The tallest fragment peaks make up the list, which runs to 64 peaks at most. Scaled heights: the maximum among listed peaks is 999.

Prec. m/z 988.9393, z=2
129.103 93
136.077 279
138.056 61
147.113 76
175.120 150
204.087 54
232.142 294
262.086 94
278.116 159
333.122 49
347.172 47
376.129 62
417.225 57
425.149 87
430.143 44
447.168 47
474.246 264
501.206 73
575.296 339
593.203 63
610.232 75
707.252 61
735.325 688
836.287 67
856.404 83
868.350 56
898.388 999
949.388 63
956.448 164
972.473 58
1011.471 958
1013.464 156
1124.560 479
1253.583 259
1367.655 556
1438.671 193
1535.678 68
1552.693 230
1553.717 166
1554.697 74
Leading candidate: YNM[Oxidation]NANEILYC[Carbamidomethyl]TGGQGR [very high, 99%]
Mods: oxidation on M3 and carbamidomethylation on C11
Elemental formula: C81H125N25O29S2
Theoretical neutral mass: 1975.8516 Da
Mass error: +6.3 ppm
Bond coverage: 14 of 16
Neutral mass: 1975.864 Da
Order not shown by the fragments: Y1-N2, G14-Q15
Annotated peaks:
- y1, 175.120
- y2, 232.142
- y4, 417.225
- y5, 474.246
- y6, 575.296
- y7, 735.325
- y8, 898.388
- y9, 1011.471
- y10, 1124.560
- y11, 1253.583
- y12, 1367.655
- y13, 1438.671
- b2, 278.116
- b3, 425.149
- b5, 610.232
- y14-17, 1535.678
- b5-17, 593.203
- b6-17, 707.252
- b7-17, 836.287
- b8-17, 949.388
- internal-NM[Oxidation], 262.086
- internal-M[Oxidation]NA, 333.122
- internal-NM[Oxidation]N, 376.129
- internal-NM[Oxidation]NA, 447.168
- imm Y, 136.077

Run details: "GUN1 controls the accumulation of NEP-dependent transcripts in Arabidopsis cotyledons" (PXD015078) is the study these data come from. Derived from Arabidopsis thaliana. Conditions of this sample: strain: Col-0; genotype: wild type; material: seedlings (cotyledons); treatment: lincomycin; time: 6 days after sowing; extract: soluble protein fraction. The protein sample was treated with trypsin for digestion. Run on Q Exactive.